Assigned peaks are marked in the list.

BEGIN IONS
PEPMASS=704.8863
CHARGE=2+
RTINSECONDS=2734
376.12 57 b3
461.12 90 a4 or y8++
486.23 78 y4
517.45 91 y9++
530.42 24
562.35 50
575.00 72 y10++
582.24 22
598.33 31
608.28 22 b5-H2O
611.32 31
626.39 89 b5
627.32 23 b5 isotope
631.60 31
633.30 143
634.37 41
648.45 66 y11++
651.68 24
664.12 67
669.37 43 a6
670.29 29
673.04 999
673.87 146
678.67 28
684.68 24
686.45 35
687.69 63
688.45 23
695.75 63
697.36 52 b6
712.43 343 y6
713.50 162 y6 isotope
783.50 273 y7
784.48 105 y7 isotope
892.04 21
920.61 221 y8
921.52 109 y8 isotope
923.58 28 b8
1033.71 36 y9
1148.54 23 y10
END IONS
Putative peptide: LM(ox)DLHAPEVIVR
Certainty: very strong
Mods: oxidation on M2 | Formula: C62H105N17O18S | Precursor mass error: +2.6 ppm | Intensity explained: 51% | Backbone bonds with an ion: 7 of 11 | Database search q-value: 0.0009 | Measured neutral mass: 1407.758 Da | Order not fixed by the main ion series: P7-E8, V9-R12

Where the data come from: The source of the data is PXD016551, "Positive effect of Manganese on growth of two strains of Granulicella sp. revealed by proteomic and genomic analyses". Organism(s): Granulicella sp. Experimental condition: strain: WH15; genome: CP042596; material: cells (cytosolic protein extract); time: day 4 of growth; medium: PSYL5 medium. The proteins were cleaved with trypsin. Note that the data were acquired on LTQ Orbitrap Velos with CID fragmentation. Fragment m/z values are accurate only to about 0.5.